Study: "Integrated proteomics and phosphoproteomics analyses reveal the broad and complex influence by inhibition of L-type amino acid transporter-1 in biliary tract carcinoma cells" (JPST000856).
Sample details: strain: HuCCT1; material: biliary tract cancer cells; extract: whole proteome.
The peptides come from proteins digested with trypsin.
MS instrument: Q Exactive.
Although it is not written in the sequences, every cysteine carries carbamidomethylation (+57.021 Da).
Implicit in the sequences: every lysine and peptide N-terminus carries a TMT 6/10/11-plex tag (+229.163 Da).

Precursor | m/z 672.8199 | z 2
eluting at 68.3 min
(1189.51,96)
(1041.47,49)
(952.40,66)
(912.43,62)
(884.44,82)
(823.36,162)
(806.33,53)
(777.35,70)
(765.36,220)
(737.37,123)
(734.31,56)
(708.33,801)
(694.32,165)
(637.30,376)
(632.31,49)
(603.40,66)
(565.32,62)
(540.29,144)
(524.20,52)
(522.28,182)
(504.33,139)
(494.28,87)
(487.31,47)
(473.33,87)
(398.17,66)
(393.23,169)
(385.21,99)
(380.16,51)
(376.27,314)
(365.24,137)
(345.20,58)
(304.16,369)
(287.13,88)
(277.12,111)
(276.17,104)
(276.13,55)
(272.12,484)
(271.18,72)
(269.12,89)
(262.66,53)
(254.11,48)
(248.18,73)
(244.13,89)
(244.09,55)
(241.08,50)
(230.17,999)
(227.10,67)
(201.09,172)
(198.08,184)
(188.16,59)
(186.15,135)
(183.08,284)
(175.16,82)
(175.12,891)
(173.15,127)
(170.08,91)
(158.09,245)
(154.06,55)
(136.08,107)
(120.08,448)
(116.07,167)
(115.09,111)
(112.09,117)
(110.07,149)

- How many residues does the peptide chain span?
  9 residues in total.

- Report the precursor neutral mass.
  A neutral mass of 1343.625 Da follows from (m/z − 1.00728) × 2.

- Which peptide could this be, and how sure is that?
  YEN(deam)GAFQ(deam)ER, secure, 99%

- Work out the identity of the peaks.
  230.17 [tag ion], 175.12 [y(1)], 708.33 [y(6)], 120.08 [immonium F], 637.30 [b(3)], 304.16 [y(2)], 158.09 [y(1)-NH3], 765.36 [b(5)], 522.28 [b(2)], 393.23 [b(1)], 694.32 [b(4)], 823.36 [y(7)], 365.24 [a(1)], 737.37 [a(5)], 112.09 [immonium R-NH3], 277.12 [internal FQ(deam)], 136.08 [immonium Y], 287.13 [y(2)-NH3], 494.28 [a(2)], 884.44 [a(6)], 952.40 [y(8)], 912.43 [b(6)], 276.13 [internal GAF], 244.09 [internal N(deam)GA], 806.33 [y(7)-NH3], 1041.47 [b(7)]

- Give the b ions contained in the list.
  b1, b2, b3, b4, b5, b6 and b7.

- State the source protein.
  Thymidylate kinase (DTYMK, P23919), residues 151 to 159.